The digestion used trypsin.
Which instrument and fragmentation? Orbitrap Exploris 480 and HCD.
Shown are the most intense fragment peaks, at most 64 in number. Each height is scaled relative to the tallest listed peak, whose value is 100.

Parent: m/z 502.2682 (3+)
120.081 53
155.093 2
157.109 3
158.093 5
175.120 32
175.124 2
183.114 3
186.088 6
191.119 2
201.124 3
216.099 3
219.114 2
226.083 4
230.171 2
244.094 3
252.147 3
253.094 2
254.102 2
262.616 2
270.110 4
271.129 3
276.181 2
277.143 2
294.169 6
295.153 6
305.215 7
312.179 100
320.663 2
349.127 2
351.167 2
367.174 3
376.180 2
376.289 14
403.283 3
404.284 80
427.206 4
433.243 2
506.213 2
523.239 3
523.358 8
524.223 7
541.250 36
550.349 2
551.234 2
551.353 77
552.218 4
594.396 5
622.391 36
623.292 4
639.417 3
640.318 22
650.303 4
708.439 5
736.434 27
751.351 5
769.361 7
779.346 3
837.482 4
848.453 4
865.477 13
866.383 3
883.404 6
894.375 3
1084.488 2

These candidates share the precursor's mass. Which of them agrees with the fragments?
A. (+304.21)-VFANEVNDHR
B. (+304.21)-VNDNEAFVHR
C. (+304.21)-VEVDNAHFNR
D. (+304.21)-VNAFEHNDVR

(+304.21)-VFANEVNDHR, candidate A.

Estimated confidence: near certain, 99%
Labelled peaks: imm F (120.081), y1-H2O (157.109), y1-NH3 (158.093), y1 (175.120), internal AN (186.088), internal FA-CO (191.119), internal NE-CO (216.099), internal FA (219.114), internal NE-H2O (226.083), internal NE (244.094), internal DH (253.094), y4-NH3++ (262.616), y4++ (271.129), y2-H2O (294.169), y2-NH3 (295.153), tag ion (305.215), y2 (312.179), y5++ (320.663), y6-H2O++ (376.180), a1 (376.289), b1 (404.284), y3 (427.206), y4-H2O (523.239), a2 (523.358), y4-NH3 (524.223), y4 (541.250), b2 (551.353), a3 (594.396), b3 (622.391), y5-NH3 (623.292), y5 (640.318), a4 (708.439), b4 (736.434), y6-H2O (751.351), y6 (769.361), a5 (837.482), b5-NH3 (848.453), b5 (865.477), y7-NH3 (866.383), y7 (883.404), y9-NH3 (1084.488)